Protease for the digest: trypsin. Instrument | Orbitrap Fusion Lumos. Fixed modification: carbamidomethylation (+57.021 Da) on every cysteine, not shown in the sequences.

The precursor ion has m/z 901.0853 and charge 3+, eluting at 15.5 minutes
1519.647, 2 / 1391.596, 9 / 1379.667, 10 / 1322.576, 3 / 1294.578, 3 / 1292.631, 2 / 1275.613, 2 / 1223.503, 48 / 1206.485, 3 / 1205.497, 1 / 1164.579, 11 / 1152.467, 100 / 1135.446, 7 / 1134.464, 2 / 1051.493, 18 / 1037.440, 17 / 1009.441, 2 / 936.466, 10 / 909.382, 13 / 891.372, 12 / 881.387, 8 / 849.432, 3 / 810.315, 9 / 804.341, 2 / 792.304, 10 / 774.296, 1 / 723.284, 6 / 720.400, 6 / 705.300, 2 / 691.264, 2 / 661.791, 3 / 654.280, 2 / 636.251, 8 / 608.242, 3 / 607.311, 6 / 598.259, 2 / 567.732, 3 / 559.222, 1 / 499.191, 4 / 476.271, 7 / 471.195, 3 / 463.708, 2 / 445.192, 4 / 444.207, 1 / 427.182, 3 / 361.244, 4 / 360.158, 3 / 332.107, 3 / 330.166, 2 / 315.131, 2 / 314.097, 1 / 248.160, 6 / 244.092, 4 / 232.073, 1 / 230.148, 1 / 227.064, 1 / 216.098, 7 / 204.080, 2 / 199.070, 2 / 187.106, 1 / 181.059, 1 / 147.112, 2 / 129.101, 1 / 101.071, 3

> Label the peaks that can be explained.
mz,ion
147.112,y1 +K
248.160,y2 +T
361.244,y3 +I
476.271,y4 +D
607.311,y5 +M
720.400,y6 +L
849.432,y7 +E
936.466,y8 +S
1051.493,y9 +D
1164.579,y10 +L
1292.631,y11 +Q
1379.667,y12 +S
499.191,b4
636.251,b5 +H
723.284,b6 +S
810.315,b7 +S
909.382,b8 +V
1037.440,b9 +Q
1152.467,b10 +D
1223.503,b11 +A
1322.576,b12 +V
661.791,b12++
705.300,b13++ +S
129.101,y1-H2O
230.148,y2-H2O
1275.613,y11-NH3
792.304,b7-H2O
891.372,b8-H2O
1134.464,b10-H2O
1135.446,b10-NH3
567.732,b10-H2O++
1205.497,b11-H2O
1206.485,b11-NH3
1391.596,b13-H2O
1519.647,b14-H2O
471.195,a4
881.387,a8
1009.441,a9
1294.578,a12
187.106,int. SV
216.098,int. SQ
244.092,int. QD
314.097,int. DSE-H2O
315.131,int. QDA
330.166,int. SEL
332.107,int. DSE
360.158,int. LMD
444.207,int. SQLD
445.192,int. LDSE
101.071,Imm-Q

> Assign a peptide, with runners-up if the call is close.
{"[Gln->pyro-Glu]-QYSHHSSVQDAVSQLDSELMDITK": "99%"}

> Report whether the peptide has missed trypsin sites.
Missed sites: 0.

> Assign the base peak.
m/z 1152.467 = b10; the first 10 residues (QYSHHSSVQD), charge 1+.

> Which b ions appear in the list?
b4, b5, b6, b7, b8, b9, b10, b11, b12 and b13.